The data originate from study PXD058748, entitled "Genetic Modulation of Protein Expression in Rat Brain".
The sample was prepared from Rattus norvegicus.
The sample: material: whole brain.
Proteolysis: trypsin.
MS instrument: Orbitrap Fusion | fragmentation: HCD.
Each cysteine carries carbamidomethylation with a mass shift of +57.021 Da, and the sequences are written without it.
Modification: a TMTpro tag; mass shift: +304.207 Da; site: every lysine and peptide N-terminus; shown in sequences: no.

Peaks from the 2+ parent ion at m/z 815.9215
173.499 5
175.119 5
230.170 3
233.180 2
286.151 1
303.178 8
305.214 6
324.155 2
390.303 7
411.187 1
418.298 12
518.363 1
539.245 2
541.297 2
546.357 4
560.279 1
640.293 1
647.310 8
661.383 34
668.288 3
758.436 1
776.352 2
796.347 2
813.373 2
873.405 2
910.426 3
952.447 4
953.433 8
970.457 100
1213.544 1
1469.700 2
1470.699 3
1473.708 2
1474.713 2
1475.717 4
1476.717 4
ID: IQDPPESQEQR - confident
Mods: only the fixed ones; Theoretical neutral mass: 1629.8283 Da; Precursor mass error: +0.1 ppm; Backbone bonds with an ion: 9 of 10; Precursor neutral mass: 1629.828 Da; Order not fixed by the main ion series: Q8-E9
Peak assignments: 175.119 -> y1, 303.178 -> y2, 560.279 -> y4, 647.310 -> y5, 324.155 -> y5++, 776.352 -> y6, 873.405 -> y7, 970.457 -> y8, 1213.544 -> y10, 418.298 -> b1, 546.357 -> b2, 661.383 -> b3, 758.436 -> b4, 286.151 -> y2-NH3, 952.447 -> y8-H2O, 953.433 -> y8-NH3, 390.303 -> a1, 518.363 -> a2, 411.187 -> int PPES, 539.245 -> int PPESQ, 668.288 -> int PPESQE, 305.214 -> tag ion